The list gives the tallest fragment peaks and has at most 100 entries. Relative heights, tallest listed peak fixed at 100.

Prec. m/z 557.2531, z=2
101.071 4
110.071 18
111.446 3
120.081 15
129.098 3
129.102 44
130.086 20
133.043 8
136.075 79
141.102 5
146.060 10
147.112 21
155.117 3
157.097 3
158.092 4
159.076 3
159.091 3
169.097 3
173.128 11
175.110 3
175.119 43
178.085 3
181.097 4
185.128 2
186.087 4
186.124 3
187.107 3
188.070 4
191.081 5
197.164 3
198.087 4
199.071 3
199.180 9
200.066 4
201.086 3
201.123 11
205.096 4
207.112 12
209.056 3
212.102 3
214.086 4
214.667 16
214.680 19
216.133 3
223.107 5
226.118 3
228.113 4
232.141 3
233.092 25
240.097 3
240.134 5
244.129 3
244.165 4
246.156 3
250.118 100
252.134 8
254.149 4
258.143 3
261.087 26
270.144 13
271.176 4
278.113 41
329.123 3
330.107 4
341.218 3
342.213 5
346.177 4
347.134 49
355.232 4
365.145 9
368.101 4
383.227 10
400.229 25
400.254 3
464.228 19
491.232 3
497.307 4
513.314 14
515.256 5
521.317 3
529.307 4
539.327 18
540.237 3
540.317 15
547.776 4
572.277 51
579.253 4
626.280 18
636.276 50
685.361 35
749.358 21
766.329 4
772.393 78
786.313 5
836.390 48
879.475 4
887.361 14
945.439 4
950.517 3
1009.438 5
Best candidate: NYSIGDAM(ox)AR (secure)
Mods: oxidation on M8
Molecular formula: C45H72N14O17S
Measured neutral mass: 1112.492 Da
Order not shown by the fragments: N1-Y2, A7-M8
Peak annotations: 136.075: immonium Y, 158.092: y1-NH3, 173.128: int. SI-CO, 175.119: y1, 201.123: int. SI, 240.134: int. SIG-H2O, 246.156: y2, 250.118: a2, 258.143: int. SIG, 261.087: b2-NH3, 278.113: b2, 347.134: b3-H2O, 365.145: b3, 400.229: y4-CH4SO, 464.228: y4, 515.256: y5-CH4SO, 572.277: y6-CH4SO, 579.253: y5, 636.276: y6, 685.361: y7-CH4SO, 749.358: y7, 772.393: y8-CH4SO, 836.390: y8

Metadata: Conditions of this sample: organism: microbial mat metagenome (Epsilon- and Gammaproteobacteria); material: filamentous microbial biofilm; setting: shallow-water marine gas vent, about 3 m depth; extract: total protein, Laemmli buffer and urea, in-gel trypsin digest; method: label-free nanoLC-MS/MS, C18, Q Exactive HF, data-dependent acquisition. Enzymatic digestion was performed using trypsin.